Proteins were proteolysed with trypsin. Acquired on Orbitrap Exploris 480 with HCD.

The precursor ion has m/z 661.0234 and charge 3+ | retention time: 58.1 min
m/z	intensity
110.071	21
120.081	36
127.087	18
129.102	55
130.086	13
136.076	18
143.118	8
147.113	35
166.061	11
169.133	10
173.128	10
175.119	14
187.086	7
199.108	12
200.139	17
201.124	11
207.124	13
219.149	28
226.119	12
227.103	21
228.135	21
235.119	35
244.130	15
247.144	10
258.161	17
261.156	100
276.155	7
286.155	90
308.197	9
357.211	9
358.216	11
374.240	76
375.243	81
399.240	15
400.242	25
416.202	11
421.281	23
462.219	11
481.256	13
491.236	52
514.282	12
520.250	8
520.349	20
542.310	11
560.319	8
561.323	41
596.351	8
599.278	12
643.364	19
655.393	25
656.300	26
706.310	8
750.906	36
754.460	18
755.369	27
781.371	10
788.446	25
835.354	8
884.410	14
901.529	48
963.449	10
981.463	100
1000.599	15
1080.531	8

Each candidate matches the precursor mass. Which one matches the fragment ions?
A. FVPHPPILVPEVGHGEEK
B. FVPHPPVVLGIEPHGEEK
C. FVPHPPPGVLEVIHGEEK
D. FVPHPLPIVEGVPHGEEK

A; FVPHPPILVPEVGHGEEK.

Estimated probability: 99%
Annotation:
m/z 110.071: imm(H)
m/z 120.081: imm(F)
m/z 129.102: y1-H2O
m/z 130.086: y1-NH3
m/z 147.113: y1
m/z 219.149: a2
m/z 247.144: b2
m/z 276.155: y2
m/z 308.197: internal PPI
m/z 421.281: internal PPIL
m/z 462.219: y4
m/z 481.256: b4
m/z 491.236: y9(2+)
m/z 520.250: internal PEVGH
m/z 520.349: internal PPILV
m/z 542.310: internal PHPPI
m/z 599.278: y5
m/z 655.393: internal PHPPIL
m/z 656.300: y6
m/z 750.906: y14(2+)
m/z 755.369: y7
m/z 788.446: b7
m/z 884.410: y8
m/z 901.529: b8
m/z 963.449: y9-H2O
m/z 981.463: y9
m/z 1000.599: b9
m/z 1080.531: y10